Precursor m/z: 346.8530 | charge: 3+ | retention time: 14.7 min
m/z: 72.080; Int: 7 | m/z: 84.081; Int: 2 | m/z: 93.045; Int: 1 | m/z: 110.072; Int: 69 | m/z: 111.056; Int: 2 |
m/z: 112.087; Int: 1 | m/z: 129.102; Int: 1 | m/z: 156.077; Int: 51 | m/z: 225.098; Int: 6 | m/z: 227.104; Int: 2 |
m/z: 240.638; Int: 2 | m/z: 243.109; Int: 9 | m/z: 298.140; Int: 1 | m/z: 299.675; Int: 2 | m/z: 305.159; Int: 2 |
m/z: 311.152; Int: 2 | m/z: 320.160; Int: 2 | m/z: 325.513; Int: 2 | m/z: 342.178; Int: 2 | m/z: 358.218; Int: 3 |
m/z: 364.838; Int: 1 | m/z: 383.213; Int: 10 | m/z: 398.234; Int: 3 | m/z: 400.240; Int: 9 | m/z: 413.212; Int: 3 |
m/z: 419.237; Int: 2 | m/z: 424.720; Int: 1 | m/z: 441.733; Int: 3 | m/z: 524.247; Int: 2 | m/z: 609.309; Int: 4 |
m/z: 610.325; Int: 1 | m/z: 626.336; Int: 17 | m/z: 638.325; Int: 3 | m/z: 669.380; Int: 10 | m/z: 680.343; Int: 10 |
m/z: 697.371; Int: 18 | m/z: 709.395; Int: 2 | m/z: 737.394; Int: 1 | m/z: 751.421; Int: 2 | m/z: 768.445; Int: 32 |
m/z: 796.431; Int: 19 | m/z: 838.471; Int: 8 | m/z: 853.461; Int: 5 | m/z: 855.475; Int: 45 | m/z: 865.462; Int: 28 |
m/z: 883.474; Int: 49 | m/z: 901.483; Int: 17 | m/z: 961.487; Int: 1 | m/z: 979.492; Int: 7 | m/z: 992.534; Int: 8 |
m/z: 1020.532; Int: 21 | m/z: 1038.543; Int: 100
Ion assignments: y1 156.077, y2 243.109, y3 342.178, y4 413.212, y6^2 320.160, y8^2 441.733, b3 400.240, b5 626.336, b6 697.371, b7 796.431, b8 883.474, y2-18 225.098, y5-18 524.247, y6-18^2 311.152, b3-17 383.213, b4-17^2 240.638, b5-17 609.309, b5-17^2 305.159, b6-17 680.343, b8-18 865.462, a6 669.380, a7 768.445, a8 855.475, parent 1038.543, int PE 227.104, int PEA 298.140, immonium V 72.080, immonium H 110.072, immonium R-17 112.087
Best match: RSRPEAVSH
Assignment confidence: 0.99
Mods: none | Elemental formula: C42H71N17O14 | Theoretical neutral mass: 1037.5366 Da | Matched intensity: 84% | Cleavages seen: 6 of 8 | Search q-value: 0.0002 | Protein: 55 kDa erythrocyte membrane protein (MPP1, Q00013) | Protein positions: 30-38 | Protein's organism: Homo sapiens | Order taken from the database: S2-R3, P4-E5

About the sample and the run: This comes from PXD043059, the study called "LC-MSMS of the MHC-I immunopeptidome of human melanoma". The biological source of the sample is Homo sapiens. Conditions of this sample: extract: MHC class I immunoprecipitated peptides. Digestion enzyme: none used. MS/MS acquired on orbitrap.